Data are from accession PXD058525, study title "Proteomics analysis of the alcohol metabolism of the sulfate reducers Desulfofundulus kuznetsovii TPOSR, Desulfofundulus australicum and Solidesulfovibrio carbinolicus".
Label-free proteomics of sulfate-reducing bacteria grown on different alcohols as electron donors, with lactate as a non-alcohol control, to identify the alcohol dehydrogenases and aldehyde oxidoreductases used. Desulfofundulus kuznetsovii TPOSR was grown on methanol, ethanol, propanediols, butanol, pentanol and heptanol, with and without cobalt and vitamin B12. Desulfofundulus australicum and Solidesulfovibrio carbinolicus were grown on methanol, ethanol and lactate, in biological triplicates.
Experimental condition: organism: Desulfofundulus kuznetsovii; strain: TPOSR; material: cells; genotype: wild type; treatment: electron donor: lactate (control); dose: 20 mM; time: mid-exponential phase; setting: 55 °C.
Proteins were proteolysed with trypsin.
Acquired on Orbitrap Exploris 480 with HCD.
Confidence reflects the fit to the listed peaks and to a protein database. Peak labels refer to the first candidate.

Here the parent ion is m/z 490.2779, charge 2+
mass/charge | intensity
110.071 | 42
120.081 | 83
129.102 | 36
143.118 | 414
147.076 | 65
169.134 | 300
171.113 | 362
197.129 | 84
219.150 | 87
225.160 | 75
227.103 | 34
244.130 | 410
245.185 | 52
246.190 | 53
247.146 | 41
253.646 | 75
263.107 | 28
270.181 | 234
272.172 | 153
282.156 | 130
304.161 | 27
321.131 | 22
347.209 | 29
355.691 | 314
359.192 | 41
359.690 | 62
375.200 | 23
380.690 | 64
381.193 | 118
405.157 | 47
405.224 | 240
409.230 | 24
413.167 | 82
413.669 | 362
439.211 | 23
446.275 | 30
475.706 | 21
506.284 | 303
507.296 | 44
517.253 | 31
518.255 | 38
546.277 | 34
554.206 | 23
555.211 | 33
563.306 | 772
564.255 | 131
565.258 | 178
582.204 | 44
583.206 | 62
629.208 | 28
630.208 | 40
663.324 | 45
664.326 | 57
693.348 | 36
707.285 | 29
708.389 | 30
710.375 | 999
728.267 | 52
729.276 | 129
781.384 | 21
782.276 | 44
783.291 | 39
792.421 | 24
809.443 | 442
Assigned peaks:
272.17	y2
409.23	y3
506.28	y4
253.65	y4++
563.31	y5
282.16	y5++
710.38	y6
355.69	y6++
809.44	y7
405.22	y7++
171.11	b2
270.18	b3
708.39	b7
546.28	y5-NH3
693.35	y6-NH3
792.42	y7-NH3
143.12	a2
219.15	internal-VF-CO
247.15	internal-VF
439.21	internal-FGPH
110.07	H immonium
120.08	F immonium
Leading candidate: GIVFGPHPR 0.99
PTMs: none
Bonds covered: 6 of 8
Precursor neutral mass: 978.541 Da
Termini: one end was not made by the enzyme